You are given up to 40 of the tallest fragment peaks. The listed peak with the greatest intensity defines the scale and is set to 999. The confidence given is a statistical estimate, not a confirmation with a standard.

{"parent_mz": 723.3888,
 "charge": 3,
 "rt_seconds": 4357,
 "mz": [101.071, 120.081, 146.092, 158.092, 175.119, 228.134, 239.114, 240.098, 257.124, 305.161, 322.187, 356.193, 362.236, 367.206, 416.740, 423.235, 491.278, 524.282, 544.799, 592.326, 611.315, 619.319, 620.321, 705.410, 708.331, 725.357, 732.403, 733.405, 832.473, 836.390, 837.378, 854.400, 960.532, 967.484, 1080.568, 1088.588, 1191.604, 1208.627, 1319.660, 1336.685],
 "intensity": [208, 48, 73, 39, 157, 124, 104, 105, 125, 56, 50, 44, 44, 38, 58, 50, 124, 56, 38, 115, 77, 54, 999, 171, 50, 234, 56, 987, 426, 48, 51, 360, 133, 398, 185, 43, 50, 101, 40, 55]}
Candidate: (tmtpro)-GEEIVQQLIENSTTFR
Estimated confidence: near certain, 99%
PTMs: a TMTpro tag on the N-terminus
Precursor error: +0.0 ppm
Explained intensity: 91%
Taxon: Homo sapiens
Fragment matches: y1 (175.12), y2 (322.19), y3 (423.24), y4 (524.28), y5 (611.32), y6 (725.36), y7 (854.40), y8 (967.48), y9 (1080.57), y10 (1208.63), y11 (1336.69), b1 (362.24), b2 (491.28), b3 (620.32), b4 (733.41), b5 (832.47), b6 (960.53), b7 (1088.59), y1-NH3 (158.09), y2-NH3 (305.16), y6-NH3 (708.33), y7-H2O (836.39), y7-NH3 (837.38), y10-NH3 (1191.60), y11-NH3 (1319.66), a3 (592.33), a4 (705.41), int. VQ (228.13), int. QQ (257.12), int. VQQ (356.19), Q immonium (101.07), F immonium (120.08)

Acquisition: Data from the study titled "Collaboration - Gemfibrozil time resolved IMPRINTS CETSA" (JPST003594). The sample material stems from Homo sapiens. Recorded for this sample: strain: PC3; fraction: 12. Proteins were proteolysed with trypsin. Spectra were acquired by HCD fragmentation; the instrument was Q Exactive.